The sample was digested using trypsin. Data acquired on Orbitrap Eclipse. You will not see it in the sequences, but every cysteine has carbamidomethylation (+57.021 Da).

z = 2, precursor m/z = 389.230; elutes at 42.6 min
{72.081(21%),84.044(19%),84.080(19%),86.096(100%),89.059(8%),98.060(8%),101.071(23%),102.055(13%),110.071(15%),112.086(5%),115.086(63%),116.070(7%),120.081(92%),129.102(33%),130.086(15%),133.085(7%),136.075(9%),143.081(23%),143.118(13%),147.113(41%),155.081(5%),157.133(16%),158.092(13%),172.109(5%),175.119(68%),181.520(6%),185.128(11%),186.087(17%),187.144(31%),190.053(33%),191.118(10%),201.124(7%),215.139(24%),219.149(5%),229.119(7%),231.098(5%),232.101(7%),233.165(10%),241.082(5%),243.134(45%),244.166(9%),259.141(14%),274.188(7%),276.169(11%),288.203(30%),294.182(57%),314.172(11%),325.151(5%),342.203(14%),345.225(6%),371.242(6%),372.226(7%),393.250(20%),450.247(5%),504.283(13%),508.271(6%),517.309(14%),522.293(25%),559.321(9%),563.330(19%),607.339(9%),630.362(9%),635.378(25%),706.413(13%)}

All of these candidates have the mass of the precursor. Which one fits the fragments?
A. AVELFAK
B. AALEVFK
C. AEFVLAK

The answer is AALEVFK, option B.

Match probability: 99%
Assignments: immonium V (72.081), immonium E-H2O (84.044), immonium K-NH3 (84.080), immonium L/I (86.096), immonium E (102.055), a2 (115.086), immonium F (120.081), y1-H2O (129.102), y1-NH3 (130.086), b2 (143.081), y1 (147.113), int(AL-CO) (157.133), int(AL) (185.128), int(EV-CO) (201.124), int(LE-CO) (215.139), int(EV) (229.119), int(LE) (243.134), y2-H2O (276.169), y2 (294.182), int(ALE) (314.172), int(LEV) (342.203), y3 (393.250), y4-H2O (504.283), y4 (522.293), y5 (635.378), y6 (706.413)